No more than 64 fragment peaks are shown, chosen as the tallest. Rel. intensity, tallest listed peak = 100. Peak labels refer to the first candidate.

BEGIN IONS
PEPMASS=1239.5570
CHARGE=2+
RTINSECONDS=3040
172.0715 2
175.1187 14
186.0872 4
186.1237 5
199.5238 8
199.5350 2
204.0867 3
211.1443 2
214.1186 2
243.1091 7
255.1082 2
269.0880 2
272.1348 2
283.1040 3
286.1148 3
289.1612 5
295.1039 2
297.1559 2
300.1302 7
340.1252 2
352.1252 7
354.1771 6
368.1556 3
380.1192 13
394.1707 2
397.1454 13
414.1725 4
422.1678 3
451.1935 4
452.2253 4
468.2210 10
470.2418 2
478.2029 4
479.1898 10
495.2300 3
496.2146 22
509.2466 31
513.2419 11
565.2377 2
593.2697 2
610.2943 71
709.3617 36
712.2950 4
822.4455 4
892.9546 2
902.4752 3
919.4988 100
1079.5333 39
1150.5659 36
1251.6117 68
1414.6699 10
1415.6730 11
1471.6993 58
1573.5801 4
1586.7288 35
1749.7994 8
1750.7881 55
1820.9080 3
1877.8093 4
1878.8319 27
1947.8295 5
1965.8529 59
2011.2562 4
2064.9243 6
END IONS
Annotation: [(175.1187, "y1 +R"), (289.1612, "y2 +N"), (452.2253, "y3 +Y"), (509.2466, "y4 +G"), (610.2943, "y5 +T"), (709.3617, "y6 +V"), (822.4455, "y7 +I"), (919.4988, "y8 +P"), (1079.5333, "y9 +C(cam)"), (1150.5659, "y10 +A"), (1251.6117, "y11 +T"), (1414.6699, "y12 +Y"), (1471.6993, "y13 +G"), (1586.7288, "y14 +D"), (1749.7994, "y15 +Y"), (1878.8319, "y16 +E"), (1965.8529, "y17 +S"), (2064.9243, "y18 +V"), (243.1091, "b3 +GGQ"), (300.1302, "b4 +G"), (414.1725, "b5 +N"), (513.2419, "b6 +V"), (272.1348, "y2-NH3"), (593.2697, "y5-NH3"), (902.4752, "y8-NH3"), (283.1040, "b4-NH3"), (397.1454, "b5-NH3"), (495.2300, "b6-H2O"), (496.2146, "b6-NH3"), (712.2950, "b8-NH3"), (172.0715, "int. GN"), (186.0872, "int. GQ"), (186.1237, "int. NV-CO"), (211.1443, "int. PI"), (214.1186, "int. NV"), (470.2418, "int. C(cam)PIV"), (1415.6730, "y12 13C")]
Interpretation: GGQGNVSEYDGYTAC(cam)PIVTGYNR (confidence 99%)
Modifications: carbamidomethylation on C15 | Mass error: +3.1 ppm | Explained intensity: 81% | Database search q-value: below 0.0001 | From protein: Sulfide:quinone oxidoreductase, mitochondrial (A0A3Q0KGN3) | Residues: 402-424 | Species: Schistosoma mansoni | Order not fixed by the main ion series: G1-Q3

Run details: organism=Schistosoma mansoni. Digestion enzyme: trypsin.